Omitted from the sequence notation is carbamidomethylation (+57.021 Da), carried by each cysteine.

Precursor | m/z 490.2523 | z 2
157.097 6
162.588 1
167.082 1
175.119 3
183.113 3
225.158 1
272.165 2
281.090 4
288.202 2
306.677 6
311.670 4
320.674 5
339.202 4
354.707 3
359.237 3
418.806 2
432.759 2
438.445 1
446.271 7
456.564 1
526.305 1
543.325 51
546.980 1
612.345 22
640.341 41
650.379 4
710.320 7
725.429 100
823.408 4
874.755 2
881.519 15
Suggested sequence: GVLS[Phospho]PSALR, 0.99
PTMs: phosphorylation on S4
Calculated monoisotopic mass: 978.4899 Da
Intensity explained: 72%
Precursor neutral mass: 978.490 Da
Fragment annotation: b2 (157.097) | y1 (175.119) | y5 2+ (272.165) | LS[Phospho] internal (281.090) | y2 (288.202) | y6-H3PO4 2+ (306.677) | b4-H3PO4 (339.202) | y3 (359.237) | y4 (446.271) | y5-NH3 (526.305) | y5 (543.325) | y6-H3PO4 (612.345) | y6 (710.320) | y7-H3PO4 (725.429) | y7 (823.408)

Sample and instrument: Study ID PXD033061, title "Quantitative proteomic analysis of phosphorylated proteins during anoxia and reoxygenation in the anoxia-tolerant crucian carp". Sampled organism(s): Carassius carassius. The protease here was trypsin. Instrument of acquisition: Q Exactive.